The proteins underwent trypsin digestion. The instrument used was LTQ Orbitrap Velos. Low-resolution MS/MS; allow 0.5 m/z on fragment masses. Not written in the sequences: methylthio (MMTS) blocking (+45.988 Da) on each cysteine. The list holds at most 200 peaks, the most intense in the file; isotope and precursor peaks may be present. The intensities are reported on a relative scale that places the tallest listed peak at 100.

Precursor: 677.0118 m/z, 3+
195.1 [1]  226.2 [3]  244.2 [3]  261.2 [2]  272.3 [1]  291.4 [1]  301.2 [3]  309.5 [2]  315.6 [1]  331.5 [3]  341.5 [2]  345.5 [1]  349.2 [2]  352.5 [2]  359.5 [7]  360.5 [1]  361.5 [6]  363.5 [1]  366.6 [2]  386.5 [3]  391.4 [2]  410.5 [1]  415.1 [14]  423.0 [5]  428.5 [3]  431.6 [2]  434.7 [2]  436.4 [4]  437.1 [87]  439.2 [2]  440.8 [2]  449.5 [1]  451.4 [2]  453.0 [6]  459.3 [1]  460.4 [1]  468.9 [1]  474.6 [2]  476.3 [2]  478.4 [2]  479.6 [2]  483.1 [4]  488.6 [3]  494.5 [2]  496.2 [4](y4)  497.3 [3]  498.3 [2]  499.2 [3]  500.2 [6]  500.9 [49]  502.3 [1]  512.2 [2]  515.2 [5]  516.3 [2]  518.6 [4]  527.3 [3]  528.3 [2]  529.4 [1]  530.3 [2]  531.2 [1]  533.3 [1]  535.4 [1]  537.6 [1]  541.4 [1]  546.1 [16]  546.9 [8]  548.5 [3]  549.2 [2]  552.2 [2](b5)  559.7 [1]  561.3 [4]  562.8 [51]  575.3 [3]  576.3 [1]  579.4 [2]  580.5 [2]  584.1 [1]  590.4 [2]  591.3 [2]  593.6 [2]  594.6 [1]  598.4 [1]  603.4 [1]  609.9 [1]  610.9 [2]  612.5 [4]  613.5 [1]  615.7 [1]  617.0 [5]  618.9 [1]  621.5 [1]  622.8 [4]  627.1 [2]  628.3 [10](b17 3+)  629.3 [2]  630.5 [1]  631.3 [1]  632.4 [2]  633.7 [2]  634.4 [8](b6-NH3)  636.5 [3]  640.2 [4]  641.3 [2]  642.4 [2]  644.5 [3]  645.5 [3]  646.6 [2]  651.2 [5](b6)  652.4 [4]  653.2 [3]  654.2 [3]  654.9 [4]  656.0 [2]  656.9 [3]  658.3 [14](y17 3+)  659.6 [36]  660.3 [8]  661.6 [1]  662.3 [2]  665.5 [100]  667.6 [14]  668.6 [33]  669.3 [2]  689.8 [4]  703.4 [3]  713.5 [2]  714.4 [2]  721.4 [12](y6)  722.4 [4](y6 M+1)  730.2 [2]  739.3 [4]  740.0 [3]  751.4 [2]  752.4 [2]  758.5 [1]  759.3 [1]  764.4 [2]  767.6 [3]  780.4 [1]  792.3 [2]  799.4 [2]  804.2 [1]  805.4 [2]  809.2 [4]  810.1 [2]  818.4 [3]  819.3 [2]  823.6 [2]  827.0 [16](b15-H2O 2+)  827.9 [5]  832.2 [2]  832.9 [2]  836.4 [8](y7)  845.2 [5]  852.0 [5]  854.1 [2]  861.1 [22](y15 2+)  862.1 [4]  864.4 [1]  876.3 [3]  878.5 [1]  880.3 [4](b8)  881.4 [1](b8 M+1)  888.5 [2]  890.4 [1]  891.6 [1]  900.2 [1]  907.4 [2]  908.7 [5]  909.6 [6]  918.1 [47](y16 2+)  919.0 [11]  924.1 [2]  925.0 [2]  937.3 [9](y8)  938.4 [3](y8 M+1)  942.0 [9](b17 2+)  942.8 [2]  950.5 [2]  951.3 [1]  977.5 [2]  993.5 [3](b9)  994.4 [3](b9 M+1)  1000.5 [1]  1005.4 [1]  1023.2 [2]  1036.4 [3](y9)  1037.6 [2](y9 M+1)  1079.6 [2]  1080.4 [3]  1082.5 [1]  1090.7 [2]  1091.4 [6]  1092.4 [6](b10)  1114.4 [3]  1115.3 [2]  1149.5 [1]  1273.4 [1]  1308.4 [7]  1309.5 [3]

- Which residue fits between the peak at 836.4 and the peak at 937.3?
  A residue mass of 101.0, that of threonine (T), matches the observed gap of 100.9.

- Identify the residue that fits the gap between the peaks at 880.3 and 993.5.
  The two peaks differ by 113.2; this matches leucine or isoleucine (L/I), residue mass 113.1.

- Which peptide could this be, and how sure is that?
  GHNGWVTQIVTDPKHPDK [very high]

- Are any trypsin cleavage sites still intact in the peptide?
  Yes, 1: after K14.

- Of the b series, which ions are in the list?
  b5, b6, b8, b9, b10 and b17.